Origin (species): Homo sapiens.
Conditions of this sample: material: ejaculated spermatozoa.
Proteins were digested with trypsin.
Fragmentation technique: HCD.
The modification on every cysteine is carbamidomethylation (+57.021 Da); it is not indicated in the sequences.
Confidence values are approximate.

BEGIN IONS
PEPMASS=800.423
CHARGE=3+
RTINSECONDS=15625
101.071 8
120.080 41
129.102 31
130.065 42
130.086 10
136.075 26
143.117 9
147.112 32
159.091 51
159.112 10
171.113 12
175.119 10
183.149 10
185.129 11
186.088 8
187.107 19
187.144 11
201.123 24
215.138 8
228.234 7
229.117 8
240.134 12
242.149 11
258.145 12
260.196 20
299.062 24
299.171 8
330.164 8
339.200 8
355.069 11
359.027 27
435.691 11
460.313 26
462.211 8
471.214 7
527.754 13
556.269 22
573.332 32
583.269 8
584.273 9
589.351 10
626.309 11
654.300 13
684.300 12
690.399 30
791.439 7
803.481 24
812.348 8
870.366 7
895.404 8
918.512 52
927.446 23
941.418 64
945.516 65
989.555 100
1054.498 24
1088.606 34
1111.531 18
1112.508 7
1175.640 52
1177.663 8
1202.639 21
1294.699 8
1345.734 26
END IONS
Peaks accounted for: 129.10 y1-H2O; 130.09 y1-NH3; 136.08 Imm-Y; 143.12 int IG-CO; 147.11 y1; 159.09 Imm-W; 159.11 int SV-CO; 171.11 int IG; 185.13 int AI; 187.11 int SV; 187.14 y3++; 201.12 int LS; 215.14 int LT; 229.12 int DL; 240.13 int GLS-H2O; 242.15 int AIG; 258.15 int GLS; 260.20 y2; 330.16 int DLT; 435.69 b7++; 460.31 y4; 462.21 b8-H2O++; 471.21 b8++; 527.75 b9++; 556.27 b10++; 589.35 y5; 684.30 b6; 690.40 y6; 803.48 y7; 870.37 b7; 918.51 y8; 941.42 b8; 989.56 y9; 1054.50 b9; 1088.61 y10; 1111.53 b10; 1175.64 y11; 1345.73 y13
Interpretation: M(+15.99)KGYTSWAIGLSVADLTESILK
Confidence: 99%
PTMs: oxidation on M1 | Molecular formula: C108H175N25O34S | Monoisotopic mass: 2398.2454 Da | Bonds covered: 16 of 21 | Protein: L-lactate dehydrogenase A-like 6B (LDHAL6B, Q9BYZ2) | Residues: 293-314 | Taxon: Homo sapiens | Neutral mass: 2398.247 Da